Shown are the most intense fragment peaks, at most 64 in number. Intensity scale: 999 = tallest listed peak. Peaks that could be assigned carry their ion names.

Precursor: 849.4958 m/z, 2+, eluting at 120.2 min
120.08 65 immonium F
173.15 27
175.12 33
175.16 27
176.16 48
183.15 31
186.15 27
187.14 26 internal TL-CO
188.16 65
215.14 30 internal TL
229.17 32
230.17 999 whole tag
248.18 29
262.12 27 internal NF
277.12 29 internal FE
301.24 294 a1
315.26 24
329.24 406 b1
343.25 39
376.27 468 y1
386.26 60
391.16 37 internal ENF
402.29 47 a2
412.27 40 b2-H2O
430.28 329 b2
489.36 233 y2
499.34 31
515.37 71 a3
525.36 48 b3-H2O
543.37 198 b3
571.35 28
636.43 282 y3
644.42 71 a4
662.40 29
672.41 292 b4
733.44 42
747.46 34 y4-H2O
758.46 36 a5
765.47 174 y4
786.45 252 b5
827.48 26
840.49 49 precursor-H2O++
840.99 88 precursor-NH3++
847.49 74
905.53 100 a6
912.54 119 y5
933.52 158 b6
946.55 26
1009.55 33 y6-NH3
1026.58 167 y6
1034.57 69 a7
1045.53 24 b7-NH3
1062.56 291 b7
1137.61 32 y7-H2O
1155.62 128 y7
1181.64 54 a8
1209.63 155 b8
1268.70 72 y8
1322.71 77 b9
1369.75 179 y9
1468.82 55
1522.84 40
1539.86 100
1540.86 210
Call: [TMT6plex]-VTLENFEFLK[TMT6plex]
Estimated probability: 0.99
Elemental formula: C75[13C]8H130N14[15N]2O21; Share of listed intensity explained: 85%; Backbone bonds with an ion: 9 of 9; Observed mass: 1696.977 Da; Residues whose order the peaks leave open: none

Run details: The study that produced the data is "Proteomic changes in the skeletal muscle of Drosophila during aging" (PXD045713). Organism(s): Drosophila melanogaster. The sample: run type: fraction series; strain: w1118; material: thorax (skeletal muscle), male; mixed conditions: age 1 week and 8 weeks; fraction: 2. enzyme=trypsin. Spectra from Orbitrap Fusion, fragmentation method HCD.